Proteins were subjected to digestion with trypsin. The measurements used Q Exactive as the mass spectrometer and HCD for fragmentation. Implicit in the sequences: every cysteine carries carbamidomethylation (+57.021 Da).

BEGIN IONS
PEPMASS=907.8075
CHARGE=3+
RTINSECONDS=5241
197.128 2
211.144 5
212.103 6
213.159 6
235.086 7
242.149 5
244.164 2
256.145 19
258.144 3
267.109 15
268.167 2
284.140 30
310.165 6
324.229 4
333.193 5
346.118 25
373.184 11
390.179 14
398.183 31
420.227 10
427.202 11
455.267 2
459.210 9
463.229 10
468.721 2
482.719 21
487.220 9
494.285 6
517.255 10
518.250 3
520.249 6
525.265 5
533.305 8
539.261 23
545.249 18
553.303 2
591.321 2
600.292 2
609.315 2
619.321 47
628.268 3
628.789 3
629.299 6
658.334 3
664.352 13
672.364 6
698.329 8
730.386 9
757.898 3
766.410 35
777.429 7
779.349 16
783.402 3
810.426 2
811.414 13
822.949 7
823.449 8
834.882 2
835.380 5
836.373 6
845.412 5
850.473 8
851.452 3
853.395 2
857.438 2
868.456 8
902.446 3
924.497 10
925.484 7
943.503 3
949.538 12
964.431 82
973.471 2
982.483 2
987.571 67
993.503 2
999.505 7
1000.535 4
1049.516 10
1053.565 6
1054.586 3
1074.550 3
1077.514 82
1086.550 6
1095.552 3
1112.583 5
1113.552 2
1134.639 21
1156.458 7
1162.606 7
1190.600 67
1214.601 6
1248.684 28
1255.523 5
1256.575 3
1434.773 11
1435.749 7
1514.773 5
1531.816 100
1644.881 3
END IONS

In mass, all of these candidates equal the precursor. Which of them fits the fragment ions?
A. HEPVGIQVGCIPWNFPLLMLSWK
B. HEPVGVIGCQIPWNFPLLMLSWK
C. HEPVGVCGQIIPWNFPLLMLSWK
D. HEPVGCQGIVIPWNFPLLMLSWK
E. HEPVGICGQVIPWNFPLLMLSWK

Option C. Matched ions (b and y): 20 for A, 22 for B, 26 for C, 20 for D and 20 for E.

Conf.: 0.99
Interpreted peaks: y12+ (1531.82) | b10+ (1077.51) | b9+ (964.43) | b11+ (1190.60) | y8+ (987.57) | b6+ (619.32) | y12++ (766.41) | internal-PWN (398.18) | internal-PW (284.14) | y10+ (1248.68) | internal-CGQ (346.12) | b10++ (539.26) | y9+ (1134.64) | b9++ (482.72) | internal-PW-CO (256.15) | internal-PWNF (545.25) | b7+ (779.35) | b2+ (267.11) | b7++ (390.18) | y5+ (664.35) | y11+ (1434.77) | a10+ (1049.52) | b4+ (463.23) | y3+ (420.23) | y4+ (533.31) | y13++ M+1 (823.45) | a11+ (1162.61) | y6+ (777.43) | y13++ (822.95) | b6++ (310.17) | b8+ (836.37) | b19-NH3++ (1086.55) | b5+ (520.25) | y8++ (494.29) | internal-IP (211.14) | internal-QI (242.15) | y2+ (333.19) | internal-IIP (324.23) | y12-NH3++ (757.90) | a6+ (591.32) | internal-PV (197.13) | internal-PLLM (455.27)